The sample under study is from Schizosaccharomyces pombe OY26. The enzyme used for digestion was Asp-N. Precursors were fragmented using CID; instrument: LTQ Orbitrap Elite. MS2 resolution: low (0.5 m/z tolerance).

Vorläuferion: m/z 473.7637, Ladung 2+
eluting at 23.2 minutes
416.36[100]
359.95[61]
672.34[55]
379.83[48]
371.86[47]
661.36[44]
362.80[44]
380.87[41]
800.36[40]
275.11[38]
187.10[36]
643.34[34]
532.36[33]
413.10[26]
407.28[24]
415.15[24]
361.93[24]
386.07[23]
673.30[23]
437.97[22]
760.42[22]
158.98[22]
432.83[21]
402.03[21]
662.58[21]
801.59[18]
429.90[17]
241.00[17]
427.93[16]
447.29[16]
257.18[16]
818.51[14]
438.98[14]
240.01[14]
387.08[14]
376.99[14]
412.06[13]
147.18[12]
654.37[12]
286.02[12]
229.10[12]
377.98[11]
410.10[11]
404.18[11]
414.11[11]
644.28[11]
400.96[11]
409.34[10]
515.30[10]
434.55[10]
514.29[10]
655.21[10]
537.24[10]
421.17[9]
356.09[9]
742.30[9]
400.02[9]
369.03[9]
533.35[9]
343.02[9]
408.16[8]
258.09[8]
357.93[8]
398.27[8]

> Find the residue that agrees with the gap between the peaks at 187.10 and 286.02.
For a gap of 98.92, the match is valine (V), with residue mass 99.07.

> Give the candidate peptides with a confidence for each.
DAVEKEKK (confidence 0.99)

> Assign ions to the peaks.
147.18 y1; 275.11 y2; 404.18 y3; 532.36 y4; 661.36 y5; 760.42 y6; 416.36 y7²⁺; 187.10 b2; 286.02 b3; 415.15 b4; 672.34 b6; 800.36 b7; 257.18 y2-H2O; 514.29 y4-H2O; 654.37 b6-H2O; 158.98 a2; 515.30 y4-NH3 or a5; 533.35 y4+i; 673.30 b6+i

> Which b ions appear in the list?
b2, b3, b4, b6 and b7.